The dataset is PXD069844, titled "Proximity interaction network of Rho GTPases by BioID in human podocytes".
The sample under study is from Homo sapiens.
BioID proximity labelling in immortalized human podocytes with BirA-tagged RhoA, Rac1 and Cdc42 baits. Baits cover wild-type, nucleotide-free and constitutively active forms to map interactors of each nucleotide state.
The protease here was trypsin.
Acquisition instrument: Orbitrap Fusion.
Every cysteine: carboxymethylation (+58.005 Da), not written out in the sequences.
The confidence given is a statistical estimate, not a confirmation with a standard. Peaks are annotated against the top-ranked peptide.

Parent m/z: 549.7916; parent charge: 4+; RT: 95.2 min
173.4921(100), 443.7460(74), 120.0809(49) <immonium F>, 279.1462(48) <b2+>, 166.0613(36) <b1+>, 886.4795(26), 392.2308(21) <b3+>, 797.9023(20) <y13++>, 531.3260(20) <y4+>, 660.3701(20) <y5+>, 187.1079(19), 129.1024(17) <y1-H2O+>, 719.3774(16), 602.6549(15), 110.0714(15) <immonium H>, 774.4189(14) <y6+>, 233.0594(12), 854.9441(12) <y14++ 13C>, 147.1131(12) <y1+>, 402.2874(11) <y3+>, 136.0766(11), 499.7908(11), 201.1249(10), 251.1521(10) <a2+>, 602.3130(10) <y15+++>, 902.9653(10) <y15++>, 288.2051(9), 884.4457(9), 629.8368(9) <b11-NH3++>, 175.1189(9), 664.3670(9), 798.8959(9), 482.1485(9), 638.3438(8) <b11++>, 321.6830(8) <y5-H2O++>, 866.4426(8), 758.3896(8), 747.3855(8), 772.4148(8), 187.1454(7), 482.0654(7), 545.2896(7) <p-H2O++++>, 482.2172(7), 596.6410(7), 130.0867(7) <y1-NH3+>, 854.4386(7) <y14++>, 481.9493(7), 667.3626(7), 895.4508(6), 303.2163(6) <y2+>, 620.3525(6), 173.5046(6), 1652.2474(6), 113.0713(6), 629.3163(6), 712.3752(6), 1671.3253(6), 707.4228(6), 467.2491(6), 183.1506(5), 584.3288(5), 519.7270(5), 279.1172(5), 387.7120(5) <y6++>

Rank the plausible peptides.
[Formyl]-HLLPLTDRVDSFNEEVRK - 0.85

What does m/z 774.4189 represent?
The peak at m/z 774.4189 is the ion y6+, which here means the last 6 residues (NEEVRK), charge 1+.

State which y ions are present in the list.
y1, y2, y3, y4, y5, y6, y13, y14 and y15.

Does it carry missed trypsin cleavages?
Total missed: 2 (after R8 and R17).